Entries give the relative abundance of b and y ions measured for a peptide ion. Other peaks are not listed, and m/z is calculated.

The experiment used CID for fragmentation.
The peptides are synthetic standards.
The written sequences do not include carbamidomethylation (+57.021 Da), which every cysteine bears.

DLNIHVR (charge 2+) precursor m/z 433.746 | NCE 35
175.119	20	y1
229.118	18	b2
262.669	4	y4²⁺
274.187	22	y2
297.156	2	b5²⁺
319.690	62	y5²⁺
343.161	39	b3
346.690	2	b6²⁺
376.232	93	y6²⁺
411.246	100	y3
456.245	7	b4
524.330	38	y4
593.304	18	b5
638.373	66	y5
692.373	14	b6
751.457	3	y6

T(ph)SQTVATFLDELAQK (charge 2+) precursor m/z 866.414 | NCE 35
275.171	3	y2
346.208	11	y3
397.112	4	b3
459.293	9	y4
482.261	5	y8²⁺
498.160	4	b4
532.785	1	y9²⁺
588.335	9	y5
597.228	11	b5
617.838	2	y11²⁺
668.265	3	b6
703.362	22	y6
732.391	14	y13²⁺
769.313	3	b7
775.907	3	y14²⁺
816.446	34	y7
916.381	3	b8
963.515	20	y8
1029.465	3	b9
1064.562	31	y9
1135.599	100	y10
1144.492	3	b10
1234.668	8	y11
1273.535	1	b11
1335.715	15	y12
1386.619	5	b12
1457.656	1	b13
1585.715	3	b14

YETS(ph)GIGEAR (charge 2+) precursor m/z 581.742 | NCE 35
175.119	9	y1
246.156	28	y2
293.113	49	b2
375.199	11	y3
385.166	1	y7²⁺
394.161	10	b3
432.220	100	y4
435.689	8	y8²⁺
500.211	3	y9²⁺
545.304	9	y5
561.159	1	b4
602.326	21	y6
618.181	1	b5
731.265	15	b6
769.324	14	y7
870.372	67	y8
917.329	4	b8
988.366	1	b9
999.414	2	y9

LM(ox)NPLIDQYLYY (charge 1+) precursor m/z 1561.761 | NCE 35
585.307	2	b5
698.391	8	b6
749.350	1	y5
813.417	6	b7
941.476	8	b8
977.461	1	y7
1104.539	34	b9
1187.598	14	y9
1217.623	51	b10
1301.641	6	y10
1380.687	100	b11

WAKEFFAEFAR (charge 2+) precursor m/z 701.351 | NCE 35
246.156	1	y2
258.124	4	b2
386.219	5	b3
393.224	9	y3
405.203	1	b6²⁺
515.261	23	b4
522.267	9	y4
572.793	100	y9²⁺
578.777	5	b9²⁺
593.304	20	y5
608.311	21	y10²⁺
614.295	1	b10²⁺
662.330	10	b5
740.373	35	y6
809.398	6	b6
880.435	4	b7
887.441	64	y7
1009.478	4	b8
1016.484	62	y8
1144.579	13	y9
1156.546	1	b9
1215.616	3	y10
1227.583	3	b10

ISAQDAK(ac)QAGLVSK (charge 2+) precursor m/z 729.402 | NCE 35
234.145	34	y2
272.160	1	b3
333.213	41	y3
400.219	11	b4
436.764	2	y8²⁺
446.297	17	y4
472.282	1	y9²⁺
503.319	69	y5
515.246	18	b5
529.796	2	y10²⁺
563.299	2	b11²⁺
574.356	68	y6
586.283	11	b6
593.825	31	y11²⁺
612.833	3	b12²⁺
629.344	84	y12²⁺
656.349	1	b13²⁺
672.859	21	y13²⁺
702.414	79	y7
756.389	18	b7
872.520	76	y8
884.447	22	b8
943.557	64	y9
955.484	28	b9
1012.506	16	b10
1058.584	100	y10
1125.590	42	b11
1186.643	14	y11
1224.658	76	b12
1257.680	10	y12
1311.690	10	b13
1344.712	4	y13

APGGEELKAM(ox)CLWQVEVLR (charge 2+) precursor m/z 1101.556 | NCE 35
387.271	5	y3
412.183	3	b5
516.314	14	y4
541.225	5	b6
615.382	11	y5
654.309	13	b7
743.441	18	y6
774.905	3	y12²⁺
782.404	20	b8
831.447	7	y13²⁺
853.441	13	b9
895.968	7	y14²⁺
929.520	26	y7
957.958	4	b17²⁺
960.490	1	y15²⁺
989.000	26	y16²⁺
1000.477	7	b10
1017.511	100	y17²⁺
1042.604	9	y8
1066.037	11	y18²⁺
1160.507	1	b11
1202.635	21	y9
1273.592	7	b12
1349.670	17	y10
1420.708	39	y11
1459.671	7	b13
1548.802	14	y12
1587.729	4	b14
1661.887	5	y13
1686.798	4	b15
1815.840	3	b16

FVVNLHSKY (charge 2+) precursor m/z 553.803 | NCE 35
182.081	29	y1
247.144	33	b2
310.176	7	y2
346.213	7	b3
355.703	5	b6²⁺
381.201	2	y6²⁺
397.208	18	y3
399.219	2	b7²⁺
430.735	33	y7²⁺
460.255	4	b4
463.266	100	b8²⁺
480.269	9	y8²⁺
534.267	16	y4
573.340	5	b5
647.351	8	y5
710.398	19	b6
761.394	30	y6
797.430	14	b7
860.462	66	y7
925.525	35	b8
959.531	3	y8

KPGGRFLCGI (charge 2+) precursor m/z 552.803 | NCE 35
189.123	6	y2
226.155	8	b2
349.154	7	y3
440.229	1	y8²⁺
458.745	13	b8²⁺
462.238	2	y4
487.255	26	b9²⁺
488.755	100	y9²⁺
496.299	24	b5
756.452	5	b7
822.429	4	y7
879.451	25	y8
916.482	16	b8
973.504	3	b9
976.503	58	y9

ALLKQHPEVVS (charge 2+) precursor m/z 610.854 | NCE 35
185.128	3	b2
205.118	1	y2
298.213	5	b3
304.187	1	y3
394.742	1	b7²⁺
426.307	3	b4
459.264	36	b8²⁺
462.251	2	y8²⁺
508.798	92	b9²⁺
518.793	12	y9²⁺
530.282	29	y5
554.366	4	b5
558.332	100	b10²⁺
575.335	3	y10²⁺
667.341	4	y6
691.425	52	b6
788.478	1	b7
795.400	3	y7
917.520	7	b8
923.495	7	y8
1016.589	5	b9
1036.579	4	y9

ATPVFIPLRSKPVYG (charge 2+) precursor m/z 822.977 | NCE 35
369.213	1	b4
435.224	10	y4
498.305	5	b9²⁺
508.798	2	y9²⁺
516.282	5	b5
565.340	2	y10²⁺
629.366	7	b6
638.874	7	y11²⁺
650.351	1	y6
654.395	1	b12²⁺
703.930	1	b13²⁺
736.935	100	y13²⁺
785.461	2	b14²⁺
787.459	3	y14²⁺
806.452	2	y7
919.536	1	y8
995.604	2	b9
1016.589	59	y9
1129.673	14	y10
1210.731	26	b11
1276.741	11	y11
1375.810	1	y12
1472.862	2	y13

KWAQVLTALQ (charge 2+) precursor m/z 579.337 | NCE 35
260.160	19	y2
315.182	2	b2
331.198	10	y3
386.219	5	b3
414.242	3	b7²⁺
432.245	32	y4
449.761	7	b8²⁺
506.303	18	b9²⁺
514.277	14	b4
545.329	33	y5
613.346	35	b5
644.398	11	y6
726.430	47	b6
772.456	5	y7
827.477	29	b7
843.493	4	y8
898.515	40	b8
1011.599	100	b9

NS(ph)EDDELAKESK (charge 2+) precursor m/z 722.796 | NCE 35
234.145	28	y2
282.049	3	b2
363.187	21	y3
402.727	2	y7²⁺
411.091	4	b3
460.240	3	y8²⁺
491.282	24	y4
517.754	6	y9²⁺
526.118	10	b4
541.706	3	b9²⁺
562.320	27	y5
582.275	37	y10²⁺
606.227	5	b10²⁺
641.145	14	b5
649.743	6	b11²⁺
665.774	100	y11²⁺
675.404	76	y6
770.188	5	b6
804.446	37	y7
883.272	4	b7
919.473	32	y8
954.309	3	b8
1034.500	21	y9
1082.404	6	b9
1163.543	7	y10
1211.446	14	b10
1298.478	5	b11